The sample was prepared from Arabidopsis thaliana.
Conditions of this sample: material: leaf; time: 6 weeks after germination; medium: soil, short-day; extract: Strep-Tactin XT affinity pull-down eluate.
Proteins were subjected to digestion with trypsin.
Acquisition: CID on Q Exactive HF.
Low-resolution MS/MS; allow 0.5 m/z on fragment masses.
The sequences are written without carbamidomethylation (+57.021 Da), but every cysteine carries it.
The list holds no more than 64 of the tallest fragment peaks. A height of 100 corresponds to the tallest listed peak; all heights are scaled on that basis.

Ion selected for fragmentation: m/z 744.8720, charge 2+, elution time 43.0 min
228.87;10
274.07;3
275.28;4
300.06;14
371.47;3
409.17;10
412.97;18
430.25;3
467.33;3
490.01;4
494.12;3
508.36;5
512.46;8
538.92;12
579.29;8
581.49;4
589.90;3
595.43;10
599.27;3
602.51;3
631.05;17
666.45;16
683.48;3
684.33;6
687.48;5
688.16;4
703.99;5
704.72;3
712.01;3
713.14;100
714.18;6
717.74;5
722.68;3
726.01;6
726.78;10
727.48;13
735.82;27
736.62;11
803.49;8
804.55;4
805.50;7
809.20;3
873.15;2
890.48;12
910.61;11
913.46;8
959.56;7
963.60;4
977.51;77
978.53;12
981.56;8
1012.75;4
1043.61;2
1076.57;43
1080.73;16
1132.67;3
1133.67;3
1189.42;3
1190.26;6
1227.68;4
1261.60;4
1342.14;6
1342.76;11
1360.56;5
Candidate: DIALVSSHSAVM[Oxidation]DK
Confidence: 99%
Other possibilities: none close
Calculated monoisotopic mass: 1487.7290 Da
Matched intensity: 57%
Backbone bonds with an ion: 13 of 13
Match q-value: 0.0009
Neutral mass: 1487.729 Da
Residues whose order the peaks leave open: none
Ion assignments:
300.06: b3
409.17: y3
508.36: y4
512.46: b5
538.92: y10^2+
579.29: y5
581.49: b6-H2O
595.43: y11^2+
599.27: b6
631.05: y12^2+
666.45: y6
687.48: y13^2+
735.82: parent-H2O^2+
803.49: y7
804.55: y7 iso1
805.50: b8-H2O
890.48: y8
910.61: b9
959.56: y9-H2O
963.60: b10-H2O
977.51: y9
978.53: y9 iso1
981.56: b10
1076.57: y10
1080.73: b11
1227.68: b12
1342.76: b13